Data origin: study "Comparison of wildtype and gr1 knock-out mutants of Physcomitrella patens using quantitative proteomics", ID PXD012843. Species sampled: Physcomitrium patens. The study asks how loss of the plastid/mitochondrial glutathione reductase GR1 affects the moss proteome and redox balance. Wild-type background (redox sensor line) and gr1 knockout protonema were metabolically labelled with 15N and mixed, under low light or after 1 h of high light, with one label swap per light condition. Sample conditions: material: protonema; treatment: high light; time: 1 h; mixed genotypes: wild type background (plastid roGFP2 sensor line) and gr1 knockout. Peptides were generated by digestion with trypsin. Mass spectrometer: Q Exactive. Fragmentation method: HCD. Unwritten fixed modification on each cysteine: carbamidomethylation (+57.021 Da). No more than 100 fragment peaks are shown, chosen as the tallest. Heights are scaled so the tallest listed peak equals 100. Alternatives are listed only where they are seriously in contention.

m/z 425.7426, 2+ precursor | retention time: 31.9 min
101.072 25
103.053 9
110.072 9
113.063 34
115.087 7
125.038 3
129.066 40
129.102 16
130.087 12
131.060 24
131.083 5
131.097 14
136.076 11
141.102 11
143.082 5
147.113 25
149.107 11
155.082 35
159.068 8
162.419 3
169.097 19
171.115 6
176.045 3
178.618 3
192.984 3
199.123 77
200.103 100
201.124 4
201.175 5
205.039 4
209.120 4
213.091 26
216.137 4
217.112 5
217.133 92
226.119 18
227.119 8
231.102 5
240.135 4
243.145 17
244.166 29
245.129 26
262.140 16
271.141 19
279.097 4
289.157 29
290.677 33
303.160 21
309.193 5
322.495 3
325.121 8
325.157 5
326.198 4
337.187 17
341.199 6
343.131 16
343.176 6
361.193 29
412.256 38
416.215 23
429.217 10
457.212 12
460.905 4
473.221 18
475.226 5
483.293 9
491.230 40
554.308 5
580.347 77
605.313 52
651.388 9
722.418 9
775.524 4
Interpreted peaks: 147.113 y1 | 244.166 y2 | 412.256 y4 | 483.293 y5 | 580.347 y6 | 290.677 y6^2 | 651.388 y7 | 326.198 y7^2 | 722.418 y8 | 129.066 b2 | 200.103 b3 | 271.141 b4 | 129.102 y1-H2O | 130.087 y1-NH3 | 101.072 a2 | 243.145 a4 | 240.135 int AAP | 337.187 int APAP
ID: GAAAPAPAPK (99%)
Monoisotopic mass: 849.4709 Da; Matched intensity: 37%; Backbone bonds with an ion: 7 of 9; Protein's organism: Physcomitrium patens; Observed mass: 849.471 Da